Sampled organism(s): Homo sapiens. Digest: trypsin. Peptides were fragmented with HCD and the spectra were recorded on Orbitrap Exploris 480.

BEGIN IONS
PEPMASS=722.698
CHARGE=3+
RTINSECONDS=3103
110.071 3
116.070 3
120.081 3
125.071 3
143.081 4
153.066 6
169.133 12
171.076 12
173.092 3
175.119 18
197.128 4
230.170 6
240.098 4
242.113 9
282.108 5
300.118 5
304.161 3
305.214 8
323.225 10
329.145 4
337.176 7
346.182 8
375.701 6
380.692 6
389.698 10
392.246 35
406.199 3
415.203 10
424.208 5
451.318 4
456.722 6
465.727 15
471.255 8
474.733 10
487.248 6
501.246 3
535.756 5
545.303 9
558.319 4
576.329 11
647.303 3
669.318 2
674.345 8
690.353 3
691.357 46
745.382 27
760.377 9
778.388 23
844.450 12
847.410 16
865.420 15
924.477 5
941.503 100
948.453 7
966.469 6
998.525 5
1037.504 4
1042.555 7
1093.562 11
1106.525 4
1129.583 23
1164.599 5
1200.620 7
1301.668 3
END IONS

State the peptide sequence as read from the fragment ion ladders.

The neutral mass is 2165.072 Da for the 3+ precursor at m/z 722.698.

Start at 19.018 (water plus a proton) and follow the y series from the C-terminus:
y1 175.119: +156.101 = R
y2 304.161: +129.042 = E
y4 545.303: +241.142 = tentatively L/I + Q, order unknown
y5 674.345: +129.042 = E
y6 745.382: +71.037 = A
y7 844.450: +99.068 = V
y8 941.503: +97.053 = P
y9 1042.555: +101.052 = T
y10 1129.583: +87.028 = S
y11 1200.620: +71.037 = A
y12 1301.668: +101.048 = T
From the last y ion up to MH+: 864.41 = a stretch of undetermined residues

b-ion series, N-terminus onward, starting at 1.007 (a proton):
b1 392.246: +391.239 = S with the terminal +304.21
b3 576.329: +184.083 = tentatively P + S, order unknown
b4 691.357: +115.028 = D
b5 778.388: +87.031 = S
b6 865.420: +87.032 = S
b7 966.469: +101.049 = T
b8 1037.504: +71.035 = A

Result: (+304.21)-S(184.083 Da)DSSTASTPVAE(241.142 Da)ER, incomplete where a mass is shown.

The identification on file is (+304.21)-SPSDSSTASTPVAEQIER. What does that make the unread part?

- PS: calculated 184.085, observed 184.083
- QI: calculated 241.143, observed 241.142
The peptide's calculated mass is 2165.077 Da.

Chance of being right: 0.99
Peak labels: 941.50 (y8); 691.36 (b4); 392.25 (b1); 745.38 (y6); 778.39 (b5); 1129.58 (y10); 175.12 (y1); 847.41 (b6-H2O); 865.42 (b6); 844.45 (y7); 169.13 (int(PV-CO)); 576.33 (b3); 760.38 (b5-H2O); 545.30 (y4); 471.26 (y8++); 305.21 (intact tag); 674.35 (y5); 1200.62 (y11); 948.45 (b7-H2O); 1042.56 (y9); 966.47 (b7); 300.12 (int(PSD)); 282.11 (int(PSD-H2O)); 924.48 (y8-NH3); 329.15 (int(AEQ)); 1037.50 (b8); 197.13 (int(PV)); 558.32 (b3-H2O); 1106.53 (b9-H2O); 304.16 (y2); 173.09 (int(TA)); 1301.67 (y12)